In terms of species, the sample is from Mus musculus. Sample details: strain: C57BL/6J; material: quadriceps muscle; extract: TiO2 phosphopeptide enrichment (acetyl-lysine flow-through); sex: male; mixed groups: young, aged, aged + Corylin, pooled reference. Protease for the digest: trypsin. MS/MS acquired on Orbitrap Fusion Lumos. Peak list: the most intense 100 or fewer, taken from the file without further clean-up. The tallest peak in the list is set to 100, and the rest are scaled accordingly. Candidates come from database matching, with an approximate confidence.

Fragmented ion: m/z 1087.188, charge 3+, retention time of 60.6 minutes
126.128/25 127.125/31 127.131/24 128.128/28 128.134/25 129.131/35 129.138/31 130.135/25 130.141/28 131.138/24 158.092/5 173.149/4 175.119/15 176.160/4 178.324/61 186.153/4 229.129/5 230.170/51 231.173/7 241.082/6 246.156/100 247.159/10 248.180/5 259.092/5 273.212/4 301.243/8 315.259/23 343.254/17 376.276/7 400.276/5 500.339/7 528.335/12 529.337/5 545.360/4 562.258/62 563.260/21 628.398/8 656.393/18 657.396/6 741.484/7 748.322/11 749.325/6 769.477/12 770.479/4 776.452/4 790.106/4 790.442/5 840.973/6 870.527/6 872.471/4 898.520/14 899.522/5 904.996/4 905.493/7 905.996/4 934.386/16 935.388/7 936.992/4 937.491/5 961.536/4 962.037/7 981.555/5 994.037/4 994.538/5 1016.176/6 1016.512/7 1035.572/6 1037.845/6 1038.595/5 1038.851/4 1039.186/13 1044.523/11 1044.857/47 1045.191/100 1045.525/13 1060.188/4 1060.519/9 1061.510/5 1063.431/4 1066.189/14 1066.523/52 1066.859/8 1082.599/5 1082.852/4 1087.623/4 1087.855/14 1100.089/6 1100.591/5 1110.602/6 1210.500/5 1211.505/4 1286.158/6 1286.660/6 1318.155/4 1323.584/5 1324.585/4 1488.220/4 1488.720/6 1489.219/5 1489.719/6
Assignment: [+229.1629]-IGQQIEM[+15.9949]EM[+15.9949]K[+229.1629]EELFEGEADGSGDAR
How sure: 99%
Modifications: a TMT 6/10/11-plex tag on the N-terminus, oxidation on M7, oxidation on M9 and a TMT 6/10/11-plex tag on K10 | Theoretical neutral mass: 3258.5426 Da | Protein: Isoform 3 of Titin (Ttn, A2ASS6-3) | Position in protein: 3404-3428 | Residues the ladder does not order: M7-E12, G16-E17, A18-D19, G20-D23
Marked peaks:
| m/z | ion |
|---|---|
| 126.128 | reporter |
| 127.125 | reporter |
| 127.131 | reporter |
| 128.128 | reporter |
| 128.134 | reporter |
| 129.131 | reporter |
| 129.138 | reporter |
| 130.135 | reporter |
| 130.141 | reporter |
| 131.138 | reporter |
| 158.092 | y1-NH3 |
| 175.119 | y1 |
| 229.129 | y2-NH3 |
| 230.170 | cleaved tag |
| 231.173 | cleaved tag 13C |
| 246.156 | y2 |
| 247.159 | y2 13C |
| 315.259 | a1 |
| 343.254 | b1 |
| 400.276 | b2 |
| 500.339 | a3 |
| 528.335 | b3 |
| 529.337 | b3 13C |
| 562.258 | y6 |
| 563.260 | y6 13C |
| 628.398 | a4 |
| 656.393 | b4 |
| 657.396 | b4 13C |
| 741.484 | a5 |
| 748.322 | y8 |
| 749.325 | y8 13C |
| 769.477 | b5 |
| 770.479 | b5 13C |
| 870.527 | a6 |
| 898.520 | b6 |
| 899.522 | b6 13C |
| 934.386 | y10 |
| 935.388 | y10 13C |
| 981.555 | b7-CH4SO |
| 1063.431 | y11 |
| 1110.602 | b8-CH4SO |
| 1210.500 | y12 |
| 1211.505 | y12 13C |
| 1323.584 | y13 |
| 1324.585 | y13 13C |